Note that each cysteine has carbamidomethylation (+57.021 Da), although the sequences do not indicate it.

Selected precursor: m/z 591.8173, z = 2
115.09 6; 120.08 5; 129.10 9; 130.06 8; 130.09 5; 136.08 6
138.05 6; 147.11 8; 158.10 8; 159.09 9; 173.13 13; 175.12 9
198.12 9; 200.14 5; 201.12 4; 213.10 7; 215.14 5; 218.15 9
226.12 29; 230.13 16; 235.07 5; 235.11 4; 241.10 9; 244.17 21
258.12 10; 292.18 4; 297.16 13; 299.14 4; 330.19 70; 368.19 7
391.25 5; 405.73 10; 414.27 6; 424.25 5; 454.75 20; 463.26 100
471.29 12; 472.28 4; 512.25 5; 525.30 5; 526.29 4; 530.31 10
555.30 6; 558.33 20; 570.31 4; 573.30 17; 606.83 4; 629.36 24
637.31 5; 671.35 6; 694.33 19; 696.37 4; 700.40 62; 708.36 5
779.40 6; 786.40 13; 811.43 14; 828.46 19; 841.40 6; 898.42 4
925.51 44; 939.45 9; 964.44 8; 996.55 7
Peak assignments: y1 +K (147.11); y2 +A (218.15); y4 +PV (414.27); y5 +G (471.29); y6 +S (558.33); y7 +A (629.36); y8 +A (700.40); y9 +Q (828.46); y10 +P (925.51); y10^2 (463.26); y11 +A (996.55); b2 +WA (258.12); y1-H2O (129.10); y1-NH3 (130.09); y2-H2O (200.14); y2-NH3 (201.12); y9-NH3 (811.43); y9-H2O^2 (405.73); y10-NH3^2 (454.75); b7-H2O (694.33); a2 (230.13); int PQ-CO (198.12); int PQ (226.12); int APQ (297.16); int APQA (368.19); int PQAASG (512.25); W immonium (159.09)
Sequence: WAPQAASGPVAK
Match probability: 0.99
PTMs: none; Elemental formula: C54H83N15O15; Mass error: +0.6 ppm; Intensity explained: 61%; Bonds covered: 10 of 11; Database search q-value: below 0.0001

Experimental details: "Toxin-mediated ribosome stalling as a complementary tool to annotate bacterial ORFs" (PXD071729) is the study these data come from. Sample species: Mycobacterium tuberculosis H37Rv. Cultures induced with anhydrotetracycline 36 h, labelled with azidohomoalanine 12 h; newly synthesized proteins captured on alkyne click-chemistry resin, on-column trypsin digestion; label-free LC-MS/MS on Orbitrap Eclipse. Protein digestion was performed with trypsin. The experiment used Orbitrap Eclipse as its mass spectrometer.